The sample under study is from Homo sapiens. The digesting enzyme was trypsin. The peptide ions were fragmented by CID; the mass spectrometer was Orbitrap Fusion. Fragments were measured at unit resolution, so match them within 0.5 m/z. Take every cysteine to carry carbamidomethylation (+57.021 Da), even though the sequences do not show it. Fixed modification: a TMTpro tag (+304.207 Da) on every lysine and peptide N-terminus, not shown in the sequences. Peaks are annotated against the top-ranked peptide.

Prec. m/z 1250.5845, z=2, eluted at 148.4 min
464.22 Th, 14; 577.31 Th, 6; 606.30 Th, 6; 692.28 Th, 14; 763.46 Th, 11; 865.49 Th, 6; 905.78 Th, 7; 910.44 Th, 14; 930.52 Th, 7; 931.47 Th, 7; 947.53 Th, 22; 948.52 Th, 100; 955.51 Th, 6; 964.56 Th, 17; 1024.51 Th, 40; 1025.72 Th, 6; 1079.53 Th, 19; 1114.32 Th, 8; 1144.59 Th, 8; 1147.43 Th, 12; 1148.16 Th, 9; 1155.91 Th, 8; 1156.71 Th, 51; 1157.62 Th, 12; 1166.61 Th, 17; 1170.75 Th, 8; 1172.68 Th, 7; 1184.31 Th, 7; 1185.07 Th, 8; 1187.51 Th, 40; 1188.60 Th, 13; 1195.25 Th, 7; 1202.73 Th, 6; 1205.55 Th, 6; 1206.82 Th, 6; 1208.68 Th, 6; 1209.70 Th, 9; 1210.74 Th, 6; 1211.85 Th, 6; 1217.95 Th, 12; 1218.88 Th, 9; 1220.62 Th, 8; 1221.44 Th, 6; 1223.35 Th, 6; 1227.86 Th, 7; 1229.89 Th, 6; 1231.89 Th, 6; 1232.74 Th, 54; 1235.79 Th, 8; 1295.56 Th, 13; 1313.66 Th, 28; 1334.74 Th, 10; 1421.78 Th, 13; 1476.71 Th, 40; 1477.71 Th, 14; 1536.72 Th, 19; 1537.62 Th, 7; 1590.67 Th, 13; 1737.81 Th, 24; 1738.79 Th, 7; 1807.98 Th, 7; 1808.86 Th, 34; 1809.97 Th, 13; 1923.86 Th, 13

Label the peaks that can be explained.
464.22 y4 | 577.31 y5 +I | 692.28 y6 +D | 763.46 y7 +A | 910.44 y8 +F | 1024.51 y9 +N | 1187.51 y10 +Y | 1334.74 y11 +F | 1421.78 y12 +S | 1536.72 y13 +D | 606.30 b3 +ETA | 865.49 b6 +SGD | 964.56 b7 +V | 1079.53 b8 +D | 1166.61 b9 +S | 1313.66 b10 +F | 1476.71 b11 +Y | 1590.67 b12 +N | 1737.81 b13 +F | 1808.86 b14 +A | 1923.86 b15 +D | 947.53 b7-17 | 1295.56 b10-18 | 1188.60 y10 iso1 | 1477.71 b11 iso1 | 1537.62 y13 iso1 | 1738.79 b13 iso1 | 1809.97 b14 iso1

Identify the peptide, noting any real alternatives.
ETASGDVDSFYNFADIQM(+15.99)GI
ID confidence: 0.99
Runners-up: -

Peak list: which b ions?
b3, b6, b7, b8, b9, b10, b11, b12, b13, b14 and b15.